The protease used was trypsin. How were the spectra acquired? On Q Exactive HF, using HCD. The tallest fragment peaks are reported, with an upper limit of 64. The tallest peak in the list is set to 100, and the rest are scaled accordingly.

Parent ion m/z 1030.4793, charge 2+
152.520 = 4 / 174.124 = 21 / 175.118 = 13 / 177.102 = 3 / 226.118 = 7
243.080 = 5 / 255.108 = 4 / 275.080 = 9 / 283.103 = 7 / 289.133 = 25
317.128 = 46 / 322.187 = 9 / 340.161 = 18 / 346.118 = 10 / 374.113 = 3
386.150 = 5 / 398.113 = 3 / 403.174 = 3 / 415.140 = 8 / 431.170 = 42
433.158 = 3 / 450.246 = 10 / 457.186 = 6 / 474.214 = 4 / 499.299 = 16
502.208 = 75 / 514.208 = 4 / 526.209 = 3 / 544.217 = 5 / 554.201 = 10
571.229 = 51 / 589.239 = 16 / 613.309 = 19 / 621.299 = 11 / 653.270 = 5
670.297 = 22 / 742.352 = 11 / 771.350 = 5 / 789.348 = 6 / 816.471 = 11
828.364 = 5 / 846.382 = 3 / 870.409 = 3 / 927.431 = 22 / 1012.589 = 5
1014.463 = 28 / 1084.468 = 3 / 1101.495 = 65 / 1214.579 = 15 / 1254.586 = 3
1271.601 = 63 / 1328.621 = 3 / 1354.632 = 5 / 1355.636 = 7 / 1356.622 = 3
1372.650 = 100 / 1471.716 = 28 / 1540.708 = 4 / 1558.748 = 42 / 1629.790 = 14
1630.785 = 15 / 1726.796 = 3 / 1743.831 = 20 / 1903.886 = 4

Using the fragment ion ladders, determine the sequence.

The precursor ion (m/z 1030.4793, charge 2+) has a neutral mass of 2058.944 Da.

From the C-terminus, the y series, with water plus one proton (19.018) as its origin:
y1 175.118: +156.100 = R
y2 322.187: +147.069 = F
y3 450.246: +128.059 = Q
y4 613.309: +163.063 = Y
y5 742.352: +129.043 = E
y6 870.409: +128.057 = Q
y7 927.431: +57.022 = G
y8 1014.463: +87.032 = S
y9 1101.495: +87.032 = S
y10 1214.579: +113.084 = L/I
y11 1271.601: +57.022 = G
y12 1372.650: +101.049 = T
y13 1471.716: +99.066 = V
y14 1558.748: +87.032 = S
y15 1629.790: +71.042 = A
y16 1743.831: +114.041 = N
Step from the final y ion to the whole peptide (MH+): 316.12 = a gap, perhaps C(+57.02) + R

The b series goes from the N-terminus, and its starting value is a proton (1.007):
b2 317.128: +316.121 = a gap, perhaps C(+57.02) + R
b3 431.170: +114.042 = N
b4 502.208: +71.038 = A
b5 589.239: +87.031 = S
b7 789.348: +200.109 = a gap, perhaps L/I + S, or T + V
b8 846.382: +57.034 = G

Result: <gap 316.121>NASVTGLSSGQEYQFR, incomplete where a mass is shown. L stands for leucine or isoleucine, which have the same mass.

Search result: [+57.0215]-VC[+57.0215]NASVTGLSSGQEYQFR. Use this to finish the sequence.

- [+57.0215]-VC[+57.0215]: calculated 316.121, observed 316.121
Calculated mass 2058.943 Da; observed 2058.944 Da.

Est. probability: 90%
Assignments: [(175.118, "y1"), (275.080, "int C[+57.0215]N"), (289.133, "a2"), (317.128, "b2"), (322.187, "y2"), (346.118, "int C[+57.0215]NA"), (403.174, "a3"), (431.170, "b3"), (450.246, "y3"), (474.214, "a4"), (502.208, "b4"), (571.229, "b5-H2O"), (589.239, "b5"), (613.309, "y4"), (670.297, "b6-H2O"), (742.352, "y5"), (771.350, "b7-H2O"), (789.348, "b7"), (828.364, "b8-H2O"), (846.382, "b8"), (870.409, "y6"), (927.431, "y7"), (1014.463, "y8"), (1084.468, "y9-NH3"), (1101.495, "y9"), (1214.579, "y10"), (1271.601, "y11"), (1354.632, "y12-H2O"), (1355.636, "y12-H2O M+1"), (1372.650, "y12"), (1471.716, "y13"), (1558.748, "y14"), (1629.790, "y15"), (1630.785, "y15 M+1"), (1726.796, "y16-NH3"), (1743.831, "y16")]